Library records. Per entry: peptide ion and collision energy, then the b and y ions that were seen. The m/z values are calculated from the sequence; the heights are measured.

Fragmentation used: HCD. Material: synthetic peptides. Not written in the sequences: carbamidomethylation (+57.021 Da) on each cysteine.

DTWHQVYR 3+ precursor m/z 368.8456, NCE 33
175.119: 1000 "y1"
217.082: 39 "b2"
338.182: 268 "y2"
351.688: 290 "y5++"
384.177: 5 "b6++"
437.251: 208 "y3"
444.727: 13 "y6++"
565.309: 497 "y4"
702.368: 238 "y5"
888.448: 7 "y6"

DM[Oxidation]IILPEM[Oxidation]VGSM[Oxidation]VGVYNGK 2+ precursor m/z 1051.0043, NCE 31
147.113: 60 "y1"
204.134: 57 "y2"
263.070: 677 "b2"
318.177: 80 "y3"
376.154: 1000 "b3"
481.241: 135 "y4"
489.238: 593 "b4"
514.247: 28 "y10++"
580.309: 15 "y5"
602.322: 170 "b5"
637.330: 90 "y6"
736.399: 30 "y7"
750.347: 83 "y14++"
806.889: 90 "y15++"
863.431: 29 "y16++"
883.434: 26 "y8"
919.973: 3 "y17++"
1027.488: 100 "y10"
1074.521: 5 "b9"
1126.556: 26 "y11"
1131.542: 2 "b10"
1273.592: 8 "y12"
1365.610: 2 "b12"
1402.634: 22 "y13"
1499.687: 322 "y14"
1612.771: 32 "y15"
1783.832: 7 "b16"

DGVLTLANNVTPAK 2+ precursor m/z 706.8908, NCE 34
147.113: 169 "y1"
173.056: 154 "b2"
218.150: 116 "y2"
272.124: 885 "b3"
315.203: 1000 "y3"
385.208: 89 "b4"
416.250: 483 "y4"
464.267: 15 "y9++"
486.256: 99 "b5"
515.319: 68 "y5"
599.340: 19 "b6"
629.362: 108 "y6"
670.377: 21 "b7"
743.405: 292 "y7"
814.442: 705 "y8"
927.526: 545 "y9"
1028.573: 790 "y10"
1141.658: 353 "y11"

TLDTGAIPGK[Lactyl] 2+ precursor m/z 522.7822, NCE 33
215.139: 464 "b2"
330.166: 1000 "b3"
373.208: 170 "y3"
431.214: 920 "b4"
486.292: 127 "y4"
488.235: 120 "b5"
557.329: 719 "y5"
769.409: 799 "b8"

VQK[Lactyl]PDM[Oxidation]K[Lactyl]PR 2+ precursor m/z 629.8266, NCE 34
175.119: 142 "y1"
228.134: 253 "b2"
272.172: 75 "y2"
416.205: 125 "y6++"
428.250: 279 "b3"
472.288: 39 "y3"
516.263: 159 "y7++"
619.323: 151 "y4"
734.350: 49 "y5"
831.403: 1000 "y6"
1031.519: 314 "y7"

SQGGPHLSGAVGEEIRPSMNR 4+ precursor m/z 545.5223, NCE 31
175.119: 350 "y1"
216.098: 453 "b2"
273.119: 35 "b3"
282.630: 17 "b6++"
289.162: 7 "y2"
302.647: 15 "y5++"
339.172: 13 "b7++"
380.698: 38 "y6++"
411.199: 4 "b9++"
429.887: 21 "y11+++"
437.240: 165 "y7++"
446.717: 4 "b10++"
501.761: 89 "y8++"
524.762: 5 "b12++"
558.285: 21 "b17+++"
564.253: 30 "b6"
566.282: 33 "y9++"
584.965: 36 "y16+++"
587.296: 3 "b18+++"
589.283: 4 "b13++"
594.793: 406 "y10++"
604.287: 94 "y5"
617.316: 56 "y17+++"
636.323: 65 "y18+++"
644.327: 187 "y11++"
655.330: 1000 "y19+++"
677.337: 47 "b7"
679.846: 51 "y12++"
698.017: 21 "y20+++"
708.357: 234 "y13++"
710.347: 5 "b15++"
751.873: 794 "y14++"
764.369: 2 "b8"
808.415: 345 "y15++"
821.390: 8 "b9"
836.924: 2 "b17++"
873.472: 1 "y7"
876.944: 116 "y16++"
892.427: 78 "b10"
991.496: 3 "b11"
1002.515: 2 "y8"
1048.517: 3 "b12"
1131.557: 7 "y9"

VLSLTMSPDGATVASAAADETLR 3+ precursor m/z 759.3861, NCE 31
175.119: 1000 "y1"
213.160: 352 "b2"
288.203: 297 "y2"
300.192: 231 "b3"
352.682: 60 "y6++"
388.201: 312 "y7++"
514.324: 101 "b5"
518.293: 360 "y4"
633.320: 335 "y5"
638.331: 214 "y13++"
645.364: 11 "b6"
704.357: 631 "y6"
724.355: 244 "y15++"
732.396: 173 "b7"
775.394: 683 "y7"
829.449: 90 "b8"
846.432: 208 "y8"
933.464: 652 "y9"
1001.497: 14 "b10"
1004.501: 490 "y10"
1072.534: 170 "b11"
1103.569: 112 "y11"
1173.582: 50 "b12"
1204.617: 14 "y12"
1275.654: 176 "y13"
1332.675: 21 "y14"
1343.688: 49 "b14"
1544.755: 29 "y16"

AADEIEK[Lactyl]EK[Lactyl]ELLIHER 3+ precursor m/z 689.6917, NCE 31
143.081: 134 "b2"
175.119: 1000 "y1"
258.108: 50 "b3"
304.162: 284 "y2"
387.151: 43 "b4"
441.220: 245 "y3"
500.235: 9 "b5"
554.305: 43 "y4"
619.841: 14 "y9++"
629.278: 17 "b6"
644.301: 4 "b10++"
667.389: 25 "y5"
719.899: 42 "y10++"
780.473: 20 "y6"
784.420: 26 "y11++"
840.962: 39 "y12++"
905.483: 27 "y13++"
909.515: 30 "y7"
962.997: 63 "y14++"
1109.631: 43 "y8"
1238.674: 32 "y9"
1567.833: 6 "y11"

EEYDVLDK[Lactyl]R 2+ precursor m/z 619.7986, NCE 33
175.119: 212 "y1"
259.092: 347 "b2"
375.235: 1000 "y2"
490.262: 422 "y3"
537.183: 29 "b4"
603.346: 887 "y4"
702.414: 555 "y5"
817.441: 622 "y6"
980.505: 546 "y7"
1109.547: 27 "y8"

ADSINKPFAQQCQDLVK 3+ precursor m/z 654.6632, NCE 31
147.113: 782 "y1"
187.071: 1000 "b2"
246.181: 490 "y2"
274.103: 357 "b3"
315.166: 552 "b6++"
359.265: 133 "y3"
381.694: 108 "y6++"
387.187: 272 "b4"
472.745: 78 "b9++"
474.292: 219 "y4"
501.230: 108 "b5"
545.271: 411 "y9++"
600.804: 111 "b11++"
602.351: 93 "y5"
629.325: 194 "b6"
667.332: 914 "y11++"
731.380: 173 "y12++"
762.381: 546 "y6"
788.401: 605 "y13++"
844.943: 148 "y14++"
888.459: 425 "y15++"
890.440: 465 "y7"
908.438: 126 "b16++"
945.973: 47 "y16++"
1018.499: 201 "y8"
1072.542: 81 "b10"
1089.536: 241 "y9"
1200.601: 25 "b11"
1236.604: 63 "y10"
1333.657: 682 "y11"

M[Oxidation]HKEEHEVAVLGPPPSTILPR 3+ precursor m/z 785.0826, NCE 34
175.119: 140 "y1"
272.172: 124 "y2"
385.256: 36 "y3"
392.240: 114 "y7++"
413.197: 13 "b3"
440.766: 535 "y8++"
498.340: 33 "y4"
599.388: 34 "y5"
603.782: 28 "b10++"
686.420: 80 "y6"
737.361: 44 "b13++"
783.472: 344 "y7"
785.888: 85 "b14++"
880.525: 1000 "y8"
1473.715: 82 "b13"

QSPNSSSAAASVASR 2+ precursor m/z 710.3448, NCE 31
175.119: 557 "y1"
216.098: 222 "b2"
262.151: 52 "y2"
313.151: 29 "b3"
333.188: 218 "y3"
427.194: 23 "b4"
432.257: 97 "y4"
497.252: 21 "y11++"
519.289: 204 "y5"
554.273: 42 "y12++"
590.326: 436 "y6"
602.799: 1000 "y13++"
661.363: 619 "y7"
732.400: 427 "y8"
759.327: 16 "b8"
819.432: 388 "y9"
830.364: 18 "b9"
901.401: 25 "b10"
906.464: 417 "y10"
993.496: 458 "y11"
1107.539: 161 "y12"
1204.592: 589 "y13"
1291.624: 42 "y14"